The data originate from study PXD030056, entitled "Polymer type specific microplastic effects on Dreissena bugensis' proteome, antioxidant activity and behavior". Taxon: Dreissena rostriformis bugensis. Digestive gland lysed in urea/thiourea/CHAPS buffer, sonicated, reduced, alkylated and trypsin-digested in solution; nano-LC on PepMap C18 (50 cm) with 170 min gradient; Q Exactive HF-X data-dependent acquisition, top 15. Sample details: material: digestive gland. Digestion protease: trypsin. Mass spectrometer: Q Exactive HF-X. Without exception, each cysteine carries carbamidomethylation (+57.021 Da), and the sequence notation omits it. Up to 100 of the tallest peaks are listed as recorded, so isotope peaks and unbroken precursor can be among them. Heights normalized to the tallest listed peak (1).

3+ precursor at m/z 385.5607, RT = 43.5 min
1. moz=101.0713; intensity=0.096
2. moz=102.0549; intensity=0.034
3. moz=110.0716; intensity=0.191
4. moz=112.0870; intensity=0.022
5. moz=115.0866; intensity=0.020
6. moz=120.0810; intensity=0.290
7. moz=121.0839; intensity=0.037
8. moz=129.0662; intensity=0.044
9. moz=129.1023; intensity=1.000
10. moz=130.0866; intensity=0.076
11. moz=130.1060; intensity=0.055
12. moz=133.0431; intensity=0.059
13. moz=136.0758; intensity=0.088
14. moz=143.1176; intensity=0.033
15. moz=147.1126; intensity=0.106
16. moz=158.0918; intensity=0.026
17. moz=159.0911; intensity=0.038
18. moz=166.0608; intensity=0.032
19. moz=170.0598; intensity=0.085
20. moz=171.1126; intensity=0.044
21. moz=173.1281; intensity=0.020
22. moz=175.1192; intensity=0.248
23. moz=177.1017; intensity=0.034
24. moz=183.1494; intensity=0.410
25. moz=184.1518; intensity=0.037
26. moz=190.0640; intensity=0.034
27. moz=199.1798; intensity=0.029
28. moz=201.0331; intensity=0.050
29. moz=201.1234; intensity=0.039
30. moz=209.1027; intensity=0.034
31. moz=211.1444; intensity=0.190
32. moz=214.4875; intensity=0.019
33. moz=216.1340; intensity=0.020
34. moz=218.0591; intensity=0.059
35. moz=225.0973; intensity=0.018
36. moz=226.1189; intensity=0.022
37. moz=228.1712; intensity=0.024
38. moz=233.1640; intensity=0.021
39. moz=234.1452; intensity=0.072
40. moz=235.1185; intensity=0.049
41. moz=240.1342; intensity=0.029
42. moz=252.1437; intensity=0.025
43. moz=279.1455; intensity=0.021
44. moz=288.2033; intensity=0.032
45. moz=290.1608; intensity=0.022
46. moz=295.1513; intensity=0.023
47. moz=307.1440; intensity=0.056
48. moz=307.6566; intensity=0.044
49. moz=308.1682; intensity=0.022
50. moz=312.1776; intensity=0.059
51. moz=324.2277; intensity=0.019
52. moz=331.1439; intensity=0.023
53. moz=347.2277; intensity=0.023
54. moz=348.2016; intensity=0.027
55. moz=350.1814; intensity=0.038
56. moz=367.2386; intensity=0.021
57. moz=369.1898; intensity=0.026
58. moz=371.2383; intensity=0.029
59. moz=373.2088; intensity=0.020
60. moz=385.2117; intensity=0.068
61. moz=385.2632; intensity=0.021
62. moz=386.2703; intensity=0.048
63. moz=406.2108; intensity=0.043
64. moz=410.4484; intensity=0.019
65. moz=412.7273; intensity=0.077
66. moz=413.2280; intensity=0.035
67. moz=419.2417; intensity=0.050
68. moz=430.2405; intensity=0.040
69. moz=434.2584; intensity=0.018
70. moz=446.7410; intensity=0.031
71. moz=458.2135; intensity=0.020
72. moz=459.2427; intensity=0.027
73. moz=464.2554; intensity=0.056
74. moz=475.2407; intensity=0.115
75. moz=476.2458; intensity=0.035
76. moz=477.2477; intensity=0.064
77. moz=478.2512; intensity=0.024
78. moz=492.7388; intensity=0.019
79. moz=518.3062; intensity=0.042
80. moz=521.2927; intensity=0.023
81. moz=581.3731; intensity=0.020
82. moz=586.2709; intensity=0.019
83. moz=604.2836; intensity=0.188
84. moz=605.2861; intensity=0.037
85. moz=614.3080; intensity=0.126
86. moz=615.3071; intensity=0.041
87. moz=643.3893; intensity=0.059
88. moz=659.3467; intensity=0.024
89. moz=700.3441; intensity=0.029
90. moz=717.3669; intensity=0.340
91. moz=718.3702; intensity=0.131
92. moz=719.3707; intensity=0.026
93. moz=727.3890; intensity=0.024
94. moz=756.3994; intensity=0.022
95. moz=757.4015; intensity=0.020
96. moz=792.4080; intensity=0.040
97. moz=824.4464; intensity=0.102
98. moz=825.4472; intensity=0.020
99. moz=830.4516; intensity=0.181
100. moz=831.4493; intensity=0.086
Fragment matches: 175.1192 (y1+ +R); 312.1776 (y2+ +H); 475.2407 (y3+ +Y); 604.2836 (y4+ +E); 717.3669 (y5+ +L); 830.4516 (y6+ +L); 464.2554 (y7++ +P); 228.1712 (b2+ +VK); 158.0918 (y1-NH3+); 295.1513 (y2-NH3+); 458.2135 (y3-NH3+); 586.2709 (y4-H2O+); 700.3441 (y5-NH3+); 350.1814 (y5-H2O++); 211.1444 (b2-NH3+); 324.2277 (int. PLL); 102.0549 (Imm-E); 110.0716 (Imm-H); 112.0870 (Imm-R-NH3); 136.0758 (Imm-Y); 476.2458 (y3+ isotope); 605.2861 (y4+ isotope); 718.3702 (y5+ isotope); 719.3707 (y5+ 2nd isotope); 831.4493 (y6+ isotope)
Best match: VKPLLEYHR - confident, 99%
Molecular formula: C54H87N15O13
Theoretical neutral mass: 1153.6608 Da
Precursor mass error: -0.4 ppm
Bond coverage: 7 of 8
Protein match: GDP-fucose protein O-fucosyltransferase 1 (DPMN_165143, A0A9D4IW36)
Observed mass: 1153.660 Da
Residues whose order the peaks leave open: V1-K2
Likely interfering peptide: LGCPIHAVCK, charge 3, m/z 385.53; its peaks: 147.1126 (y1+); 171.1126 (b2+); 307.1440 (y2+); 331.1439 (b3+); 406.2108 (y3+); 477.2477 (y4+); 614.3080 (y5+); 727.3890 (y6+); 824.4464 (y7+)